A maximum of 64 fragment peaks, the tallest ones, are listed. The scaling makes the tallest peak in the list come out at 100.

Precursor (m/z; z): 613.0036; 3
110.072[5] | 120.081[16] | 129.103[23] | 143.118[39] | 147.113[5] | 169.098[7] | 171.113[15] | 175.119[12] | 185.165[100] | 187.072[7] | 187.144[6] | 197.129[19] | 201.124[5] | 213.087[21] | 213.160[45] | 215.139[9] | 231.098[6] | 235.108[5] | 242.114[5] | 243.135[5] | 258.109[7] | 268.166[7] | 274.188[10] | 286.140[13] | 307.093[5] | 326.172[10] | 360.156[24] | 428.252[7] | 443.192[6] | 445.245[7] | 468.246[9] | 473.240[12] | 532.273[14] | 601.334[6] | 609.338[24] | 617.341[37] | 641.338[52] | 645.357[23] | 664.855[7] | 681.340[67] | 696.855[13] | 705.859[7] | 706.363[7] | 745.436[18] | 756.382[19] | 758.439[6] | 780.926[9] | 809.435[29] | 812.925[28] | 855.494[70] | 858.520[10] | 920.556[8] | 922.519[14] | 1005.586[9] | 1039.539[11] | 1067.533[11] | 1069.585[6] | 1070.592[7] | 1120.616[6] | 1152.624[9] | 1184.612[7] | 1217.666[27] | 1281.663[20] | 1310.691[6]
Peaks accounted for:
175.119,y1
274.188,y2
681.340,y5
809.435,y6
922.519,y7
1069.585,y8
1184.612,y9
1281.663,y10
641.338,y10++
705.859,y11++
756.382,y12++
812.925,y13++
213.160,b2
617.341,y5-CH4SO
745.436,y6-CH4SO
858.520,y7-CH4SO
1005.586,y8-CH4SO
1120.616,y9-CH4SO
1217.666,y10-CH4SO
609.338,y10-CH4SO++
696.855,y11-H2O++
780.926,y13-CH4SO++
185.165,a2
187.144,int. LT-CO
197.129,int. LT-H2O
213.087,int. PD
215.139,int. LT
231.098,int. TE
360.156,int. PDF
473.240,int. PDFL
601.334,int. PDFLK
120.081,Imm-F
706.363,y11++ iso1
Peptide matches:
1. LVLTEPDFLKPYM[Oxidation]VR: high
Mass error: +1.9 ppm | Share of listed intensity explained: 66% | Bond coverage: 11 of 14 | Stretches of unproven order: L1-V2, P11-M13

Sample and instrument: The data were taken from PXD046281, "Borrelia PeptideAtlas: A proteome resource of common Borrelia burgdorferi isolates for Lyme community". Species sampled: Borreliella burgdorferi.